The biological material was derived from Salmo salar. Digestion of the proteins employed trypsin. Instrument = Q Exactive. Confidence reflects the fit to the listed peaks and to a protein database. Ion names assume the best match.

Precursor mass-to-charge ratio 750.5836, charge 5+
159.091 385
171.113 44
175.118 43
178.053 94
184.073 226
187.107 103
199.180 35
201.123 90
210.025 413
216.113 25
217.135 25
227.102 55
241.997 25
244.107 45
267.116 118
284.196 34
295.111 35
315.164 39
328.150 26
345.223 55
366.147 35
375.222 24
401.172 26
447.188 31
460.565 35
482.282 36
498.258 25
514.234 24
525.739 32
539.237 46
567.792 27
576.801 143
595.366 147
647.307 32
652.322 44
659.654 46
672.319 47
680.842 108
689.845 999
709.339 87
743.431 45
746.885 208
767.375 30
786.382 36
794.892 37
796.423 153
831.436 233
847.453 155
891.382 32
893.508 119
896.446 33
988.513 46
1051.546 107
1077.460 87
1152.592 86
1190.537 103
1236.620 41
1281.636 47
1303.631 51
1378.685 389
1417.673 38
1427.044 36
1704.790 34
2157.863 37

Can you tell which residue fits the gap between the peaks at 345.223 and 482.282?
The gap comes to 137.059. The residue that fits is histidine (H), residue mass 137.059.

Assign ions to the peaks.
immonium W = 159.091, int. GL = 171.113, y1 = 175.118, int. LS = 201.123, int. GW-CO = 216.113, int. PE = 227.102, int. GW = 244.107, a2 = 267.116, int. LAV = 284.196, b2 = 295.111, int. NSL = 315.164, int. PET = 328.150, y3 = 345.223, b3 = 366.147, y4 = 482.282, b9 2+ = 539.237, y10-H2O 2+ = 567.792, y10 2+ = 576.801, y5 = 595.366, b11 2+ = 652.322, y12-H2O 2+ = 680.842, y12 2+ = 689.845, b12 2+ = 709.339, y15 2+ = 831.436, y7 = 847.453, b8 = 891.382, y18 2+ = 988.513, y9 = 1051.546, b9 = 1077.460, y10 = 1152.592, b10 = 1190.537, y11 = 1281.636, b11 = 1303.631, y12 = 1378.685, b12 = 1417.673

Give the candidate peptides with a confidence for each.
  M(+15.99)FAGLSHMWLLNLGWNSLAVLPETGFHDLHGLR: 98%

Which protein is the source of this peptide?
Insulin-like growth factor-binding protein complex acid labile subunit (LOC106601095, A0A1S3R9S0), residues 159 to 191.